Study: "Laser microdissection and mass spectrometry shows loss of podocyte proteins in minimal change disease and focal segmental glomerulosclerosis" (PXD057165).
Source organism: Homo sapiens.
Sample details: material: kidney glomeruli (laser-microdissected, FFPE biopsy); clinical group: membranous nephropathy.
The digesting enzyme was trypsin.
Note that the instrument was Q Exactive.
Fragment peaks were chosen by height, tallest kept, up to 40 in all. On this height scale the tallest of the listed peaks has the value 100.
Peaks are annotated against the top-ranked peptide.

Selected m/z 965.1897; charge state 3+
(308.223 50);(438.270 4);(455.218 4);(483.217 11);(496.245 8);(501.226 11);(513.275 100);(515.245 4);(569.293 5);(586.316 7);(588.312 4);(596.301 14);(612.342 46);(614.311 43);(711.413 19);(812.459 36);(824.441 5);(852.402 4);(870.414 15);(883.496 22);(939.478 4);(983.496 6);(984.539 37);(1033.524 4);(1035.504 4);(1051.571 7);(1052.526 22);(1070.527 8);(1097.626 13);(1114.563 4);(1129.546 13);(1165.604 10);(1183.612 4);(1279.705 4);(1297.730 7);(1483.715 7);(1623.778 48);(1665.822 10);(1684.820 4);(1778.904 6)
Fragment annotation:
513.275 y5
612.342 y6
711.413 y7
812.459 y8
883.496 y9
984.539 y10
1097.626 y11
1297.730 y13
501.226 b6
614.311 b7
824.441 b9
1051.571 b11
1483.715 b15
496.245 y5-NH3
483.217 b6-H2O
596.301 b7-H2O
1665.822 b17-H2O
1778.904 b18-H2O
586.316 a7
438.270 internal IPIN
Proposed peptides: {"VGSAADIPINISETDLSLLTATVVPPSGR": "90%"}
Mods: none | Chemical formula: C126H213N33O44 | Calculated monoisotopic mass: 2892.5444 Da | Matched intensity: 65% | Cleavages seen: 13 of 28 | Organism: Homo sapiens | Precursor neutral mass: 2892.547 Da | Stretches of unproven order: V1-D6, P8-I9, N10-I11, S12-D15, S17-L18, P25-R29